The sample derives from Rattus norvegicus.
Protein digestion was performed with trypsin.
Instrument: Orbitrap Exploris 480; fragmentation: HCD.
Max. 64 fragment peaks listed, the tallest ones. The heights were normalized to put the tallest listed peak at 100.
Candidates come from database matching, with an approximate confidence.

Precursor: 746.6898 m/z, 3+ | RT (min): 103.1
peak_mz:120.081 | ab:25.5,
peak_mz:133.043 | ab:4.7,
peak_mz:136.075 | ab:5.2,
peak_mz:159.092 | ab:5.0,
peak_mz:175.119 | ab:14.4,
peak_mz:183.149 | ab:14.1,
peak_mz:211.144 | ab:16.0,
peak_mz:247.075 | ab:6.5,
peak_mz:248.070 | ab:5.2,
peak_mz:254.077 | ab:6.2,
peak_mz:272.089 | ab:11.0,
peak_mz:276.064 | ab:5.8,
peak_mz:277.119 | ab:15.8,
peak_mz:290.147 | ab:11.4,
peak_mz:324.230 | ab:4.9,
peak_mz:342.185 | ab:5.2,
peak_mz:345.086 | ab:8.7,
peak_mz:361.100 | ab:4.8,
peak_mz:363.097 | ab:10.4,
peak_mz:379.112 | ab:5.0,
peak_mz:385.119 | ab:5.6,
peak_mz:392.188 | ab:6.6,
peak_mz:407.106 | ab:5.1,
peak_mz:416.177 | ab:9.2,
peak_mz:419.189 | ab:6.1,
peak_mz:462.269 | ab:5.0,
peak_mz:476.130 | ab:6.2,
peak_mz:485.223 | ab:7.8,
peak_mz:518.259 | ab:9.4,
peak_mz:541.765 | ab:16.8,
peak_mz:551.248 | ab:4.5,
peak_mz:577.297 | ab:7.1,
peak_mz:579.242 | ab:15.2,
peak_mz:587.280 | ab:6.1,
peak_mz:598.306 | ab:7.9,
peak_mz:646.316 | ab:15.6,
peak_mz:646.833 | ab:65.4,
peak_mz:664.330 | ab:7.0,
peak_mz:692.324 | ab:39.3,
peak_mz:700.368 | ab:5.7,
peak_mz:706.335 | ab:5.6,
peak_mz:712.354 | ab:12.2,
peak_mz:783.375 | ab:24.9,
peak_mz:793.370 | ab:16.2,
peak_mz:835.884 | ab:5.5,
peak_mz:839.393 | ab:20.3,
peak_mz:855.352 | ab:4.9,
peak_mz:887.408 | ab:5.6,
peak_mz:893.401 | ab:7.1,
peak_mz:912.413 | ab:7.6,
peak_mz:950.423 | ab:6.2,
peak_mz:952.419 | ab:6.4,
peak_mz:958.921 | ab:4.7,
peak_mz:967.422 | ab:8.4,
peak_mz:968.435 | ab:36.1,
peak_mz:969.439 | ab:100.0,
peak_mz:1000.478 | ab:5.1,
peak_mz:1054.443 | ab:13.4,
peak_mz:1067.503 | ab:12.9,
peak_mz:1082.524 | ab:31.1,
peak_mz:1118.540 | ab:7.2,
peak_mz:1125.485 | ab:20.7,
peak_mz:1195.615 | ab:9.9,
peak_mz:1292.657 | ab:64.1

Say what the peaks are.
175.119 [y1] | 462.269 [y4] | 577.297 [y5] | 706.335 [y6] | 793.370 [y7] | 967.422 [y8] | 1054.443 [y9] | 1125.485 [y10] | 887.408 [b7] | 1000.478 [b8] | 912.413 [y16-NH3^2] | 120.081 [Imm-F] | 159.092 [Imm-W]

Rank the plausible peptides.
WNPFIDNIIASC[+71.0371]SEDTSVR - 90%

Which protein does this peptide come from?
Coronin (Coro2b, F1LMV9), residues 95 to 113.

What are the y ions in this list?
y1, y4, y5, y6, y7, y8, y9 and y10.

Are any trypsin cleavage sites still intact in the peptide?
No missed cleavages.